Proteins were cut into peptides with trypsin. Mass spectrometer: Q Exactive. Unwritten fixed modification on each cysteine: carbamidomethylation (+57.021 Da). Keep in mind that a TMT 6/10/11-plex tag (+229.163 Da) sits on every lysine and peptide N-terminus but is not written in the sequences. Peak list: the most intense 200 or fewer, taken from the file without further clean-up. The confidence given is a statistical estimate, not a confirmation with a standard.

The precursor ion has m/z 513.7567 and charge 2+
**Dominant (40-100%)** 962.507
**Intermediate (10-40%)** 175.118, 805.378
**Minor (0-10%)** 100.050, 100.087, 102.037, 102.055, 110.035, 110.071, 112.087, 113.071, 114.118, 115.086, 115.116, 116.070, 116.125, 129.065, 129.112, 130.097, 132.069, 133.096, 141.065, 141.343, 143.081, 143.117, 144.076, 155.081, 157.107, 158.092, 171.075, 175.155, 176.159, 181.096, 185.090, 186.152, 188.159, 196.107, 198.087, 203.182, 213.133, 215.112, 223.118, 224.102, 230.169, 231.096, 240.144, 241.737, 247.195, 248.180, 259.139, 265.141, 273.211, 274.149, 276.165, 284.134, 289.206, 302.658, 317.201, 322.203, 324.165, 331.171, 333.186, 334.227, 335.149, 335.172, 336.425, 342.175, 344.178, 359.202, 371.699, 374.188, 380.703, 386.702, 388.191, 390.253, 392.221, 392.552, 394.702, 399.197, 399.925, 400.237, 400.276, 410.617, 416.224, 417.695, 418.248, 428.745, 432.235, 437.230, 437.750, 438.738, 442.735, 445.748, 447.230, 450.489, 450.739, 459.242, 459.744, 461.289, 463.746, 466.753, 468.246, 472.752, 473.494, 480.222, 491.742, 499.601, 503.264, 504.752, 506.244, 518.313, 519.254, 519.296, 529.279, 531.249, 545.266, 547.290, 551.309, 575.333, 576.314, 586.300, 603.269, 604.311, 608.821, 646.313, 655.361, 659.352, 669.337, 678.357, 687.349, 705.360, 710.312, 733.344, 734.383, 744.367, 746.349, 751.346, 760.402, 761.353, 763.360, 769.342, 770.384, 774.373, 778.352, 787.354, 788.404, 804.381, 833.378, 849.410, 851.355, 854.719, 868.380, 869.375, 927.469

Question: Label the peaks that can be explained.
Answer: 175.118 (y1 +R) | 276.165 (y2 +T) | 480.222 (y4 +GM(ox)) | 710.312 (y6 +TE) | 317.201 (b1 +S) | 418.248 (b2 +T) | 547.290 (b3 +E) | 604.311 (b4 +G) | 751.346 (b5 +M(ox)) | 157.107 (y1-H2O) | 158.092 (y1-NH3) | 259.139 (y2-NH3) | 359.202 (y3-CH4SO) | 416.224 (y4-CH4SO) | 545.266 (y5-CH4SO) | 646.313 (y6-CH4SO) | 400.237 (b2-H2O) | 529.279 (b3-H2O) | 586.300 (b4-H2O) | 687.349 (b5-CH4SO) | 289.206 (a1) | 390.253 (a2) | 519.296 (a3) | 576.314 (a4) | 504.752 (p-H2O²⁺) | 102.055 (imm E) | 112.087 (imm R-NH3) | 129.112 (imm R) | 230.169 (intact tag)

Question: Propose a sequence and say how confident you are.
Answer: {"STEGM(ox)TR": "99%"}